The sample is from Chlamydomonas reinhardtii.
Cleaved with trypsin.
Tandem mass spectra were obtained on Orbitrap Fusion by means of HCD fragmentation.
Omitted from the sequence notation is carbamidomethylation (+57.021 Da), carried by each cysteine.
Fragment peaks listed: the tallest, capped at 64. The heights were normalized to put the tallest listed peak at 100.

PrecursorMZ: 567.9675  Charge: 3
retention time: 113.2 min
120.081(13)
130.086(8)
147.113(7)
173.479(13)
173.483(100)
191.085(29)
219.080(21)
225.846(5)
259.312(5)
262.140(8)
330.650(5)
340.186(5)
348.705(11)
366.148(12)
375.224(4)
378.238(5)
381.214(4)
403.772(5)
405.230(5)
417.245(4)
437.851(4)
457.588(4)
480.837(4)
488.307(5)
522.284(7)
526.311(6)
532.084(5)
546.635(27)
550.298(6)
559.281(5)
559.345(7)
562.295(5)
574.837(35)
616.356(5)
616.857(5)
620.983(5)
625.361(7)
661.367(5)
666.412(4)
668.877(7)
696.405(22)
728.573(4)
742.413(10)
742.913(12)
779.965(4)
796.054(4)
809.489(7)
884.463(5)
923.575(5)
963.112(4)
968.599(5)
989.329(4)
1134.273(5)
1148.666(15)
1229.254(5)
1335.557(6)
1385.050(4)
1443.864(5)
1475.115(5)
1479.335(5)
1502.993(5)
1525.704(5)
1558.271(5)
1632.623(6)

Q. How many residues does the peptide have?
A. Its length is 15 residues.

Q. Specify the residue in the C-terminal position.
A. Lysine (K).

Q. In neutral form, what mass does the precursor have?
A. Neutral mass = 3 × (m/z − 1.00728) = 1700.881 Da.

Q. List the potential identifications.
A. M[Oxidation]AFSTPEILHALLDK
Assignment confidence: firm, 99%

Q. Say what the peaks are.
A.
m/z 120.081: imm. F
m/z 130.086: y1-NH3
m/z 147.113: y1
m/z 191.085: a2
m/z 219.080: b2
m/z 262.140: y2
m/z 340.186: internal PEI
m/z 348.705: y6^2
m/z 366.148: b3
m/z 375.224: y3
m/z 488.307: y4
m/z 526.311: y9^2
m/z 546.635: prec-CH4SO^3
m/z 559.345: y5
m/z 562.295: prec-NH3^3
m/z 574.837: y10^2
m/z 616.356: y11-H2O^2
m/z 616.857: y11-H2O^2 13C
m/z 625.361: y11^2
m/z 661.367: internal PEILHA
m/z 668.877: y12^2
m/z 696.405: y6
m/z 742.413: y13^2
m/z 742.913: y13^2 13C
m/z 809.489: y7
m/z 1148.666: y10

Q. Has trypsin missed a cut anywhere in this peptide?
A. There are none.

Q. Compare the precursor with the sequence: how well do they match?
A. The theoretical value, m/z 567.9675, yields a relative error of 0.0 ppm.